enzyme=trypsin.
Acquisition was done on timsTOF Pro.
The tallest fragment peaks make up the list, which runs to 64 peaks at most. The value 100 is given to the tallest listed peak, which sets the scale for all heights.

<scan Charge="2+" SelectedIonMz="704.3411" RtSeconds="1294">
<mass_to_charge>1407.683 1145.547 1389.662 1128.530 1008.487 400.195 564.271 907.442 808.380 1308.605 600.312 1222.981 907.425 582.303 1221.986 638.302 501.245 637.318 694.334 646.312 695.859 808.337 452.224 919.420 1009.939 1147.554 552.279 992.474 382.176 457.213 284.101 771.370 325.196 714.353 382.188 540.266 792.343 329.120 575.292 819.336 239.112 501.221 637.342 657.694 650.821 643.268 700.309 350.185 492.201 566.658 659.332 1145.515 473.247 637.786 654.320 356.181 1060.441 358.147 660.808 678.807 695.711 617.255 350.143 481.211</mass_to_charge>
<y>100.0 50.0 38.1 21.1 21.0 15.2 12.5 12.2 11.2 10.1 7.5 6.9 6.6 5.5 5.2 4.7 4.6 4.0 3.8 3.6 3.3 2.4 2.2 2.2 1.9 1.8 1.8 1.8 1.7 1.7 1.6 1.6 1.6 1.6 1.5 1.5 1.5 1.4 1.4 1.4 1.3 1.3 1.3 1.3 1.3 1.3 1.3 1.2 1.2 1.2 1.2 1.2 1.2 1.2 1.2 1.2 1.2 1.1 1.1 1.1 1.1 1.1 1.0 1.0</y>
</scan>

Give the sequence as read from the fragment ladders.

Precursor neutral mass is 1406.668 Da (m/z 704.3411, charge state 2+).

The y ladder begins at 19.018 (water plus a proton) and is read from the C-terminus:
y ion 540.266: +521.248 = a stretch that the mass alone does not identify
y ion 637.318: +97.052 = P
y ion 694.334: +57.016 = G
y ion 808.380: +114.046 = N
y ion 907.442: +99.062 = V
y ion 1008.487: +101.045 = T
y ion 1145.547: +137.060 = H
y ion 1308.605: +163.058 = Y
Last y ion to MH+: 99.07 = V

b series, read from the N-terminus, starting from a proton (1.007):
b ion 400.195: +399.188 = a stretch that the mass alone does not identify
b ion 501.245: +101.050 = T
b ion 600.312: +99.067 = V
b ion 714.353: +114.041 = N
b ion 771.370: +57.017 = G

These steps get as far as VYHTVNGP[521.248 Da], leaving the gaps open.

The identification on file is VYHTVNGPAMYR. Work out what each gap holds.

AMYR weighs 521.242, for the gap of 521.248.
Peptide mass: 1406.677 Da (calculated).

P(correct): 0.99
Annotated peaks: 540.266 -> y4 | 637.318 -> y5 +P | 694.334 -> y6 +G | 808.380 -> y7 +N | 907.442 -> y8 +V | 1008.487 -> y9 +T | 1145.547 -> y10 +H | 1308.605 -> y11 +Y | 400.195 -> b3 +VYH | 501.245 -> b4 +T | 600.312 -> b5 +V | 714.353 -> b6 +N | 771.370 -> b7 +G | 1128.530 -> y10-NH3 | 564.271 -> y10-H2O²⁺ | 382.188 -> b3-H2O | 582.303 -> b5-H2O | 473.247 -> a4 | 1407.683 -> parent | 239.112 -> int(HT) | 452.224 -> int(HTVN)